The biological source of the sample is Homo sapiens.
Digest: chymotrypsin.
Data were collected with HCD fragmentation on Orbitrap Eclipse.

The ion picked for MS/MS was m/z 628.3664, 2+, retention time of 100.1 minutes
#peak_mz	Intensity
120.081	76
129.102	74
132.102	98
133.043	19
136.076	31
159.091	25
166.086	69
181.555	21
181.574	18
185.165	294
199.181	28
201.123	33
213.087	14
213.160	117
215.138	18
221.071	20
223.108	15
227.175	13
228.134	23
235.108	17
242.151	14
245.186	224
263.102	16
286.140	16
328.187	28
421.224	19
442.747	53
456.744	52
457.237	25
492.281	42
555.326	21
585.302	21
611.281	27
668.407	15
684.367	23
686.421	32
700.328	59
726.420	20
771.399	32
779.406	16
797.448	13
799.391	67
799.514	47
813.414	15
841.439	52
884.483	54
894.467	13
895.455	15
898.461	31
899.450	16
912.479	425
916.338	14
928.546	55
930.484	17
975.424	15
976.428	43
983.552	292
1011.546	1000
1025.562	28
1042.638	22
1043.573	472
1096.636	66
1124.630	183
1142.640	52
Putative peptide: LVDELRDAVLL, probability 0.99
Explained intensity: 76%
Cleavages seen: 9 of 10
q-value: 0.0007
Protein match: ADP-ribosylation factor 4 (ARF4, P18085)
Protein's organism: Homo sapiens
Measured neutral mass: 1254.718 Da
Residues the ladder does not order: E4-L5
Assigned peaks: 132.102 is y1 | 185.165 is a2 | 213.160 is b2 | 227.175 is y2-H2O | 245.186 is y2 | 286.140 is int(DAV) | 328.187 is b3 | 421.224 is b7(2+) | 456.744 is b8(2+) | 668.407 is y6-H2O | 686.421 is y6 | 726.420 is b6 | 841.439 is b7 | 884.483 is a8 | 894.467 is b8-H2O | 895.455 is b8-NH3 | 912.479 is b8 | 928.546 is y8 | 983.552 is a9 | 1011.546 is b9 | 1025.562 is y9-H2O | 1043.573 is y9 | 1096.636 is a10 | 1124.630 is b10 | 1142.640 is y10